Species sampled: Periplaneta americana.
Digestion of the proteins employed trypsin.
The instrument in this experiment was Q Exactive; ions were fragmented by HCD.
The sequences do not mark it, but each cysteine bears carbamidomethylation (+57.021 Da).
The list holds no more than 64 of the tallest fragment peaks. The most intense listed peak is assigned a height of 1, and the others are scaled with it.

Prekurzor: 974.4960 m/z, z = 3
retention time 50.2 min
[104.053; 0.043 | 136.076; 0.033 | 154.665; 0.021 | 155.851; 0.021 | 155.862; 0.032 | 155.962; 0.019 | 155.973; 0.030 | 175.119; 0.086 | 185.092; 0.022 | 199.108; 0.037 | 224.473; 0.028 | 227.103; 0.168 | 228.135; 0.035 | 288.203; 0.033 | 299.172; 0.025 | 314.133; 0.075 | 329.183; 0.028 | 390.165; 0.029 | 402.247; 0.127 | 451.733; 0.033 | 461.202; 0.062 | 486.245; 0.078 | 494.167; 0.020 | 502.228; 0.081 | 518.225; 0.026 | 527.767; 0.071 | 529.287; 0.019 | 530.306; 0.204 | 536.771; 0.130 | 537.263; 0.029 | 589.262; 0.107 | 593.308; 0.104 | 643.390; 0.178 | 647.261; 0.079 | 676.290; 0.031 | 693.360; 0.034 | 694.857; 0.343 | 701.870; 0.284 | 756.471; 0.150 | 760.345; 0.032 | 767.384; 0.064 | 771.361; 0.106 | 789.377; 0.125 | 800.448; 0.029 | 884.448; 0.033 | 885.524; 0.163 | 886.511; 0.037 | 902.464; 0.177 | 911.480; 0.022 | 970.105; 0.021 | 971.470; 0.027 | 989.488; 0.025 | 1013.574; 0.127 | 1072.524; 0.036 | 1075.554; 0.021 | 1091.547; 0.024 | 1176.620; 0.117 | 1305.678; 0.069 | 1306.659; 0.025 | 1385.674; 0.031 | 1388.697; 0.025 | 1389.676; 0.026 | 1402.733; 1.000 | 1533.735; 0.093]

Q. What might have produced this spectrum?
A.
1. SPEFQSIISTLNAMPEYQELLQNLR - 99%

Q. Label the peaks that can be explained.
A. imm(M) at 104.053; imm(Y) at 136.076; y(1) at 175.119; b(2) at 185.092; PE-CO internal at 199.108; PE internal at 227.103; LN internal at 228.135; y(2) at 288.203; LNA internal at 299.172; b(3) at 314.133; QSI internal at 329.183; PEY internal at 390.165; y(3) at 402.247; b(4) at 461.202; PEFQ internal at 502.228; PEYQ internal at 518.225; y(4) at 530.306; b(5) at 589.262; y(5) at 643.390; b(6) at 676.290; y(11)-NH3^2+ at 693.360; y(11)^2+ at 701.870; y(6) at 756.471; y(12)^2+ at 767.384; b(7)-H2O at 771.361; b(7) at 789.377; b(8)-H2O at 884.448; y(7) at 885.524; b(8) at 902.464; b(9)-H2O at 971.470; b(9) at 989.488; y(8) at 1013.574; b(10)-H2O at 1072.524; y(9) at 1176.620; y(10) at 1305.678; b(13) at 1388.697; y(11) at 1402.733